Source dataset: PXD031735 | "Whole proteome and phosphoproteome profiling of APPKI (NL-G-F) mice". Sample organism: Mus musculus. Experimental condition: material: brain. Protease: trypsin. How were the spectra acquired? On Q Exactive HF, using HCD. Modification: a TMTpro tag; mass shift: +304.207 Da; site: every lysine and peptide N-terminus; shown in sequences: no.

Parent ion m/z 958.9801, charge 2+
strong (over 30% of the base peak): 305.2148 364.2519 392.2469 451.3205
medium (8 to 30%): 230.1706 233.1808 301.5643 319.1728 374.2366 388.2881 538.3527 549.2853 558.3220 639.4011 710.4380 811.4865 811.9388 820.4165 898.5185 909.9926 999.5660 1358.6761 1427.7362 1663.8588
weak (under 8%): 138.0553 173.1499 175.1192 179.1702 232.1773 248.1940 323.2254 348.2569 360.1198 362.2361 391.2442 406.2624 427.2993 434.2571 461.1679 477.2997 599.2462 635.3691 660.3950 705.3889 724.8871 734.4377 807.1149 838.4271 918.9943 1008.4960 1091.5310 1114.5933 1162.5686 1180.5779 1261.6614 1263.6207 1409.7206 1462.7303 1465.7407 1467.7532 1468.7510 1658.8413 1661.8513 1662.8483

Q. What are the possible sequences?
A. SPS[Phospho]FDTSTATSK, 95%

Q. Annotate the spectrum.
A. 392.2469 b(1), 451.3205 y(1), 305.2148 whole tag, 364.2519 a(1), 538.3527 y(2), 639.4011 y(3), 999.5660 y(7), 820.4165 b(5)-H3PO4, 710.4380 y(4), 558.3220 b(3)-H3PO4, 1427.7362 y(11)-H3PO4, 898.5185 y(6), 811.4865 y(5), 549.2853 y(8)-NH3++, 909.9926 precursor-H3PO4++, 1180.5779 b(9)-H3PO4, 705.3889 b(4)-H3PO4, 1114.5933 y(8), 1261.6614 y(9), 1008.4960 b(7)-H3PO4

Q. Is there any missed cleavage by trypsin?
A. No missed cleavages.

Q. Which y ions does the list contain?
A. y1, y2, y3, y4, y5, y6, y7, y8 and y9.